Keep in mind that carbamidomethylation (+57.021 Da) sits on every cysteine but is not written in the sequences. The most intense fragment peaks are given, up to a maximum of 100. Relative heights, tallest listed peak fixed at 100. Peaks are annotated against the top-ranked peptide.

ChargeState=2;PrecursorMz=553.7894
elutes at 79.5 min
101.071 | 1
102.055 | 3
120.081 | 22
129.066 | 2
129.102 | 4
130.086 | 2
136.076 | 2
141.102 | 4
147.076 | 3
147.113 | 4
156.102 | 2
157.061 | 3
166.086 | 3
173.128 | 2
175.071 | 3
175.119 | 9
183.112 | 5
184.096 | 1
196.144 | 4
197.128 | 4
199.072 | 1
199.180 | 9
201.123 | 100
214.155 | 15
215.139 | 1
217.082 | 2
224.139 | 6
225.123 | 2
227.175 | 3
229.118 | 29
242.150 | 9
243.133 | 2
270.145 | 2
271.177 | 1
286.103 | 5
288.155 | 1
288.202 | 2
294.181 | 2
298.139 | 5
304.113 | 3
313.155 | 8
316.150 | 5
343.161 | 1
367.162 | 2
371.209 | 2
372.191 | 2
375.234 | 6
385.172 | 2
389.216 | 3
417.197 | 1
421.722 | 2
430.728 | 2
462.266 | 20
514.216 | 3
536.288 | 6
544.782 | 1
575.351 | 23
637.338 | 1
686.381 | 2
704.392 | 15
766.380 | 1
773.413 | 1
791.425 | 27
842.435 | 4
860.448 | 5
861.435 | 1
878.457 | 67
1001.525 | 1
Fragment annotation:
102.055  imm E
147.076  internal-SS-CO
157.061  internal-SS-H2O
175.071  internal-SS
175.119  y1
199.072  internal-SE-H2O
201.123  a2
215.139  internal-EL-CO
217.082  internal-SE
225.123  internal-EL-H2O
229.118  b2
243.133  internal-EL
271.177  y2-NH3
286.103  internal-SSE-H2O
288.155  a3
288.202  y2
298.139  b3-H2O
304.113  internal-SSE
316.150  b3
375.234  y3
385.172  b4-H2O
417.197  internal-LSSE
430.728  y8-H2O++
462.266  y4
514.216  b5-H2O
544.782  precursor-H2O++
575.351  y5
686.381  y6-H2O
704.392  y6
773.413  y7-H2O
791.425  y7
860.448  y8-H2O
861.435  y8-NH3
878.457  y8
Match: DLSSELSSLR
Est. probability: 0.99
Modifications: none
Calculated monoisotopic mass: 1105.5615 Da
Share of listed intensity explained: 71%
Bonds covered: 8 of 9
Measured neutral mass: 1105.564 Da
Order not fixed by the main ion series: D1-L2

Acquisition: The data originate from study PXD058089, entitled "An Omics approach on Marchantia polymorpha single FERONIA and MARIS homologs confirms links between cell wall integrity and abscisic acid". The sample was prepared from Marchantia polymorpha. Conditions of this sample: run type: fraction series; material: thallus with rhizoids; pooled conditions: Tak-1, Tak-2, Mpfer-1, Mpmri-1; extract: strong cation exchange fractionation; fraction: SCX fraction 6. Digestion protease: trypsin. These are HCD spectra acquired on Q Exactive Plus.